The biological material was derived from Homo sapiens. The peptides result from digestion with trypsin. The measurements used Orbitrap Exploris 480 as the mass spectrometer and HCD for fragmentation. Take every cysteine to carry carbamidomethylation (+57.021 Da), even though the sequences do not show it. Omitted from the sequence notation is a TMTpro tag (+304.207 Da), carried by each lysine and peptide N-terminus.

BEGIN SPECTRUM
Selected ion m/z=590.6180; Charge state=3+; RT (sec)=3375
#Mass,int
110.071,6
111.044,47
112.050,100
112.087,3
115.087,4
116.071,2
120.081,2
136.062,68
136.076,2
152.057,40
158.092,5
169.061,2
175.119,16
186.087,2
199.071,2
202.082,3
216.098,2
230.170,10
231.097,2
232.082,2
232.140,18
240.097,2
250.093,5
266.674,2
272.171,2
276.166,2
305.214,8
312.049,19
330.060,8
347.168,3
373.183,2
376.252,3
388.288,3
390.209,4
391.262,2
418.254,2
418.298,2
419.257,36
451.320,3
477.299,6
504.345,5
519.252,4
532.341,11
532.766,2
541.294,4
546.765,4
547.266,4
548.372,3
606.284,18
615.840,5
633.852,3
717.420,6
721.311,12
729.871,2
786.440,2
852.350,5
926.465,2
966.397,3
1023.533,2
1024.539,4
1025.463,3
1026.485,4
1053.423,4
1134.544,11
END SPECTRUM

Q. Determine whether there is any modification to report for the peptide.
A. None.

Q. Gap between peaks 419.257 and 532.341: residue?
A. Subtraction gives 113.084, which matches the residue mass of leucine or isoleucine (L/I) (113.084).

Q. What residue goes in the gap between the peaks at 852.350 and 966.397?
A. Here the gap is 114.047, a match for asparagine (N) with its residue mass of 114.043.

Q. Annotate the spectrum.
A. 175.119 -> y1, 276.166 -> y2, 390.209 -> y3, 519.252 -> y4, 606.284 -> y5, 721.311 -> y6, 852.350 -> y7, 966.397 -> y8, 1053.423 -> y9, 419.257 -> b1, 532.341 -> b2, 717.420 -> b4, 158.092 -> y1-NH3, 373.183 -> y3-NH3, 786.440 -> b5-H2O, 391.262 -> a1, 504.345 -> a2, 112.087 -> imm(R-NH3), 305.214 -> tag ion

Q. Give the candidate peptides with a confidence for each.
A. NLGQSNMDSENTR [very high, 99%]

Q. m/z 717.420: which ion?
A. For m/z 717.420, the assignment is b4: the first 4 residues (NLGQ), charge 1+.

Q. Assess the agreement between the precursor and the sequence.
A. Error in ppm: -0.7 (calculated m/z 590.6184).

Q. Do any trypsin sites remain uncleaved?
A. It has none.

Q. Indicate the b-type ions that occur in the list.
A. b1, b2 and b4.